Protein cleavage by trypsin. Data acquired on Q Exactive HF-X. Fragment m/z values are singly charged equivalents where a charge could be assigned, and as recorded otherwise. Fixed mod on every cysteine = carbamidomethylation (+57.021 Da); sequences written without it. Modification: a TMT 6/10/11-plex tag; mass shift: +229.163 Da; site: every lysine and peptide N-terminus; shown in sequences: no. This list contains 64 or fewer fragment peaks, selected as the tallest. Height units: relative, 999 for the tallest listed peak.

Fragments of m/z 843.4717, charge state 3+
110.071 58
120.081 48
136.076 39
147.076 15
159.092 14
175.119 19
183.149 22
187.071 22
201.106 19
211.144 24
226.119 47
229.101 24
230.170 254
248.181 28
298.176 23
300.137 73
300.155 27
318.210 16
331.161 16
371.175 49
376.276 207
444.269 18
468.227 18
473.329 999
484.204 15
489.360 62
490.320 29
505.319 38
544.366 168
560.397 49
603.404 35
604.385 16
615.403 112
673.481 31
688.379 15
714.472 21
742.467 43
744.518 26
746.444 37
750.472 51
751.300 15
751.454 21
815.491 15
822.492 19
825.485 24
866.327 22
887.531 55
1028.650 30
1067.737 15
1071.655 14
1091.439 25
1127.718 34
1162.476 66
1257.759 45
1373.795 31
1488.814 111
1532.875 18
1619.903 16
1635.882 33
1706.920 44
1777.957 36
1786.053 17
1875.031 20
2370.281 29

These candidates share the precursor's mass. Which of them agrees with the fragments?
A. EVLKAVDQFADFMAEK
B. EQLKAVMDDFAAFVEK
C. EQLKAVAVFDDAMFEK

B fits best.

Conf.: very strong, 99%
Ions assigned: 120.081 -> imm. F, 230.170 -> tag ion, 376.276 -> y1, 505.319 -> y2, 604.385 -> y3, 751.454 -> y4, 822.492 -> y5, 1028.650 -> b5, 1127.718 -> b6, 1373.795 -> b8, 1488.814 -> b9, 1635.882 -> b10, 1706.920 -> b11, 1777.957 -> b12